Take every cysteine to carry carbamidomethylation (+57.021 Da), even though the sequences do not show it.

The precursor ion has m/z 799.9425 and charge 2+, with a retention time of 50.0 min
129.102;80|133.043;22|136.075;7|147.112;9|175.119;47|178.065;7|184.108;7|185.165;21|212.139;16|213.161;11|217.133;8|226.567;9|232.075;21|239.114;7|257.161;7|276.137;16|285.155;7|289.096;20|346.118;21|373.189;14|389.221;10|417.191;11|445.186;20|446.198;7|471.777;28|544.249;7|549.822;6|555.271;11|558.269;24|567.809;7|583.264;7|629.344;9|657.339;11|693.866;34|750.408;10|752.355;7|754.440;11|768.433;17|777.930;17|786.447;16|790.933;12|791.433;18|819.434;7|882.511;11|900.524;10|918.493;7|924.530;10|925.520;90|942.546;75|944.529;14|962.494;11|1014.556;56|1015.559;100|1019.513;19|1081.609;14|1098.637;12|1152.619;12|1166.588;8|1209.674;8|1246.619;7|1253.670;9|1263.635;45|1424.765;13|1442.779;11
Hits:
1. VICQGVPGTTAAIRR [firm]
Mods: only the fixed ones
Explained intensity: 45%
Bonds covered: 7 of 14
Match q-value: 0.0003
From protein: DUF3798 domain-containing protein (Ferpe_1690, H9UE05)
Residues: 86-100
Taxon: Fervidobacterium pennivorans
Termini: one end was not made by the enzyme
Residues whose order the peaks leave open: P7-R14
Labelled peaks: 175.119 y1; 942.546 y9; 471.777 y9++; 1098.637 y11; 549.822 y11++; 693.866 y13++; 750.408 y14++; 213.161 b2; 373.189 b3; 558.269 b5; 657.339 b6; 1424.765 b14; 924.530 y9-H2O; 925.520 y9-NH3; 1081.609 y11-NH3; 1209.674 y12-NH3; 185.165 a2; 629.344 a6; 790.933 precursor-H2O++; 791.433 precursor-NH3++; 285.155 int. QGV; 346.118 int. CQG; 445.186 int. CQGV; 133.043 immonium C(cam)

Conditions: organism=Fervidobacterium pennivorans DSM 9078. Sample conditions: strain: DSM 9078; genome: CP003260. Peptides were generated by digestion with trypsin. Instrument used: Orbitrap Exploris 480.